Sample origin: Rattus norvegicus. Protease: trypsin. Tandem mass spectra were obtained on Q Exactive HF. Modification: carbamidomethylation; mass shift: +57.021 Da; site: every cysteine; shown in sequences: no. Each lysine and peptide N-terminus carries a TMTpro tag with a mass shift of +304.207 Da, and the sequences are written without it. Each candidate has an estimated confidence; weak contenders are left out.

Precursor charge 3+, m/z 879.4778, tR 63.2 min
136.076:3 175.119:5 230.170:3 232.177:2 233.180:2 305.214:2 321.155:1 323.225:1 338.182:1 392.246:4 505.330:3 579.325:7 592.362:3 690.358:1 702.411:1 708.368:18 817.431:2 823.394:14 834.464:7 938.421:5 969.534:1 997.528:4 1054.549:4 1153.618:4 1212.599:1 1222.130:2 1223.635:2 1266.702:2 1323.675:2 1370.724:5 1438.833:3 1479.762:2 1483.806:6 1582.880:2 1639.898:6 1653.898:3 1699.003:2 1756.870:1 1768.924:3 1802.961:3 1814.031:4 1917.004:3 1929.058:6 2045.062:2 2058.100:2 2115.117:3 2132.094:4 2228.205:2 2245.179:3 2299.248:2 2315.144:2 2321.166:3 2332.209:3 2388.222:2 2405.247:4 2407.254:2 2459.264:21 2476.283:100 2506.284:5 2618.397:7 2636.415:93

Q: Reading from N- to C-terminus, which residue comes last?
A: Arginine, i.e. R.

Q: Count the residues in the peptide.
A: Residue count: 18.

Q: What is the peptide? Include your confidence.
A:
  SLSQNYGVLKN[+0.9840]DEGIAYR (very high)

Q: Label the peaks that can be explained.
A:
Y immonium: 136.076
y1: 175.119
intact tag: 305.214
y2-NH3: 321.155
y2: 338.182
b1: 392.246
b2: 505.330
y5: 579.325
b3: 592.362
y6-H2O: 690.358
b4-H2O: 702.411
y6: 708.368
b5-NH3: 817.431
y7: 823.394
b5: 834.464
y8: 938.421
a6: 969.534
b6: 997.528
b7: 1054.549
b8: 1153.618
b9: 1266.702
y9: 1370.724
y10: 1483.806
y11: 1582.880
y12: 1639.898
b10: 1699.003
y13: 1802.961
b11: 1814.031
y14: 1917.004
b12: 1929.058
y15: 2045.062
b13: 2058.100
b14: 2115.117
y16: 2132.094
b15: 2228.205
y17: 2245.179
b16: 2299.248
parent: 2636.415